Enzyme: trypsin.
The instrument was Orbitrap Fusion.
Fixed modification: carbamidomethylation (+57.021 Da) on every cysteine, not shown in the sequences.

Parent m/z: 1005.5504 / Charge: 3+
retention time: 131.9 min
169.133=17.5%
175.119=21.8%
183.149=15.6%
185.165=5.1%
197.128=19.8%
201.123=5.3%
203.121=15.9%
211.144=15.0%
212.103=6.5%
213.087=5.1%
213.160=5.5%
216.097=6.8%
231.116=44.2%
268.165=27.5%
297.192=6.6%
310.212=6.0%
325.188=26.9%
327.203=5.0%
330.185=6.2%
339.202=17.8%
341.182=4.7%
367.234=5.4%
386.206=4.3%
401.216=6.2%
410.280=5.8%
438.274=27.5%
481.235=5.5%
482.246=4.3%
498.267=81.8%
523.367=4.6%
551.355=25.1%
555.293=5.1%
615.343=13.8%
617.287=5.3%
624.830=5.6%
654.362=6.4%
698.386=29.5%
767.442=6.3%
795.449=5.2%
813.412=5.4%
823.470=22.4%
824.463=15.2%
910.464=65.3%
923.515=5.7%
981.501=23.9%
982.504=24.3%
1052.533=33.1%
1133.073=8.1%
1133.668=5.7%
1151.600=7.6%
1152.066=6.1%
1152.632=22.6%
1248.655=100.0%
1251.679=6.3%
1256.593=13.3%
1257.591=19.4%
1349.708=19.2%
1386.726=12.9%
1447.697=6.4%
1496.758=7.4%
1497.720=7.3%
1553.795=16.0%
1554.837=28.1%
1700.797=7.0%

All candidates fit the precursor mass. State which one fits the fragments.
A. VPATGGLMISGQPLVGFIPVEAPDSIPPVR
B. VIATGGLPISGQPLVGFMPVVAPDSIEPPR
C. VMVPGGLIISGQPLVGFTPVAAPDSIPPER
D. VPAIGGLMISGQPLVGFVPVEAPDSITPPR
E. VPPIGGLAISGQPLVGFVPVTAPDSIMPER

It's C: VMVPGGLIISGQPLVGFTPVAAPDSIPPER. Counting the matched b and y ions gives 3 for A, 7 for B, 19 for C, 4 for D and 3 for E.

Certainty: high, 99%
Explained peaks: y1 +R 175.119; y3 +PE 401.216; y4 +P 498.267; y6 +SI 698.386; y7 +D 813.412; y8 +P 910.464; y9 +A 981.501; y10 +A 1052.533; y11 +V 1151.600; y12 +P 1248.655; y12++ 624.830; y13 +T 1349.708; y14 +F 1496.758; y15 +G 1553.795; b2 +VM 231.116; b3 +V 330.185; b7 654.362; b8 +I 767.442; b12 1152.632; y4-NH3 481.235; y6-NH3++ 341.182; y9-H2O++ 482.246; a2 203.121; int VP-CO 169.133; int PL-CO 183.149; int LV-CO 185.165; int VP 197.128; int IS 201.123; int PL 211.144; int PGG 212.103; int PD 213.087; int LV 213.160; int PVA 268.165; int PLV 310.212; int PGGL 325.188; int QPL 339.202; int PLVG 367.234; int ISGQ 386.206; int QPLV 438.274; int PGGLII 551.355; y9 iso1 982.504